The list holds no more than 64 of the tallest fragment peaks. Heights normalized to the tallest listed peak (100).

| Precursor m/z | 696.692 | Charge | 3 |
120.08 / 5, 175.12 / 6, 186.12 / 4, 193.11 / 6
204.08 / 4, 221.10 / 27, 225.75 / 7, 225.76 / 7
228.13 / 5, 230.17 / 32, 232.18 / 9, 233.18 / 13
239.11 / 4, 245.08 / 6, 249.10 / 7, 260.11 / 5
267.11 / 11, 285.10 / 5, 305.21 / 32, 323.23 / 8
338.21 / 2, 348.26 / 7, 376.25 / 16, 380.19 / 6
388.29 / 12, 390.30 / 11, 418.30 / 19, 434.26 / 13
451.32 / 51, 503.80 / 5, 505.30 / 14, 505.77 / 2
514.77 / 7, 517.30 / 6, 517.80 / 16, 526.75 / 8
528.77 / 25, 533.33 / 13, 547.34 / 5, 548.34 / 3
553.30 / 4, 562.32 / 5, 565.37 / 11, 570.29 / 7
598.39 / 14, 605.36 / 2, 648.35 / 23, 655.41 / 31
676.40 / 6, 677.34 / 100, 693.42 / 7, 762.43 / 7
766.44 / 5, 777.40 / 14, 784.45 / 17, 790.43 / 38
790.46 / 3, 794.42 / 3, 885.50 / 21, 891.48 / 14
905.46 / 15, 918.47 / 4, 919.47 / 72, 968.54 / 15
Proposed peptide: [TMTpro]-AEGDIEHM[Oxidation]TEGFK[TMTpro] [99%]
Monoisotopic mass: 2087.0491 Da
Source protein: Ataxin-10 (Atxn10, Q9ER24)
Position in protein: 359-371
Protein's organism: Rattus norvegicus
Neutral mass: 2087.054 Da
Marked peaks: 120.08 Imm-F | 239.11 int EH-CO | 249.10 int EH-H2O | 267.11 int EH | 285.10 int HM[Oxidation] | 305.21 intact tag | 348.26 a1 | 376.25 b1 | 380.19 int IEH | 451.32 y1 | 505.30 b2 | 528.77 b7 2+ | 562.32 b3 | 598.39 y2 | 655.41 y3 | 677.34 b4 | 762.43 a5 | 766.44 y4-H2O | 784.45 y4 | 790.43 b5 | 885.50 y5 | 891.48 a6 | 919.47 b6 | 968.54 y6-CH4SO

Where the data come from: Taxonomy: Rattus norvegicus. The digestion used trypsin. Tandem mass spectra were obtained on Orbitrap Fusion by means of HCD fragmentation.